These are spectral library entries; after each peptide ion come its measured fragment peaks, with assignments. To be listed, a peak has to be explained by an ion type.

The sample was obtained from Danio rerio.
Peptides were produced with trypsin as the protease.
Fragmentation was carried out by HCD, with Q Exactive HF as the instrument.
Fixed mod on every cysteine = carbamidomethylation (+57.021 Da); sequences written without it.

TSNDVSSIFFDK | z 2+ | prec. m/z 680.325
161.092	17	a2
189.086	38	b2
317.110	21	int SND
409.205	21	y3
418.158	27	b4
556.282	26	y4
756.384	23	y6
843.427	100	y7
942.493	40	y8
1057.521	20	y9
1171.570	24	y10
P(correct): 0.99

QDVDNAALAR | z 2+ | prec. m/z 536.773
175.119	19	y1
226.084	23	b2-H2O
244.092	17	b2
246.156	14	y2
359.240	29	y3
430.277	32	y4
440.176	14	b4-H2O
501.311	30	y5
527.767	100	p-H2O^2
615.357	32	y6
730.383	54	y7
829.449	31	y8
P(correct): 0.99

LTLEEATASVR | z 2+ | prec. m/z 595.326
187.144	65	a2
197.130	22	b2-H2O
215.139	87	b2
243.134	40	int LE
310.211	22	b3-H2O
432.256	17	y4
533.302	47	y5
604.343	68	y6
733.387	100	y7
862.427	98	y8
975.502	95	y9
P(correct): 0.99

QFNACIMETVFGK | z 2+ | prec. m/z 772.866
147.113	19	y1
204.135	48	y2
248.140	50	a2
259.107	25	b2-NH3
276.135	36	b2
351.203	78	y3
373.151	93	b3-NH3
390.177	21	b3
444.188	71	b4-NH3
450.271	21	y4
461.214	23	b4
551.318	26	y5
680.362	30	y6
763.862	94	p-H2O^2
764.361	100	p-H2O^2+i
811.406	85	y7
924.486	62	y8
1084.514	56	y9
1155.555	37	y10
1176.528	18	b10-H2O
1269.588	49	y11
P(correct): 0.99